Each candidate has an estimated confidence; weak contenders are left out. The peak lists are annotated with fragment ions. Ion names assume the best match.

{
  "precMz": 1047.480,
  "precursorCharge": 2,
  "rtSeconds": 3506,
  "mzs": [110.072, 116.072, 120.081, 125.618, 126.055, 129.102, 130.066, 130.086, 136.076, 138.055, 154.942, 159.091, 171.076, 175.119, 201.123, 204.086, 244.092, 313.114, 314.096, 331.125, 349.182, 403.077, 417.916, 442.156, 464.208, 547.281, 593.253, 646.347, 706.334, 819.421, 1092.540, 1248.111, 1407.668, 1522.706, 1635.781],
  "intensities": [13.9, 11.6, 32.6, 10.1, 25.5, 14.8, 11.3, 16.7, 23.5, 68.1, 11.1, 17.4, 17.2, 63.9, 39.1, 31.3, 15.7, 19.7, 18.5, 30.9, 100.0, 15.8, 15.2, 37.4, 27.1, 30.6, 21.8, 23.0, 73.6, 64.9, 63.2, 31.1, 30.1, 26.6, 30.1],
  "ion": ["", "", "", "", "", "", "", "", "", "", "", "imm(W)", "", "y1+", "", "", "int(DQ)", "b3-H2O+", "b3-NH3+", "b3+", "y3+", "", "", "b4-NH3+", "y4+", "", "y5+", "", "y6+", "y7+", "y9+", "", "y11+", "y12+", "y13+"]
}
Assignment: QSDQIN[+0.9840]WESWLLEDSSR (75%); or QSDQINWESWLLEDSSR picked at isotope +1 (10%)
The extra dalton could be deamidation or an isotope peak.

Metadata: The sample comes from Homo sapiens. enzyme=trypsin. Fragmentation mode: HCD.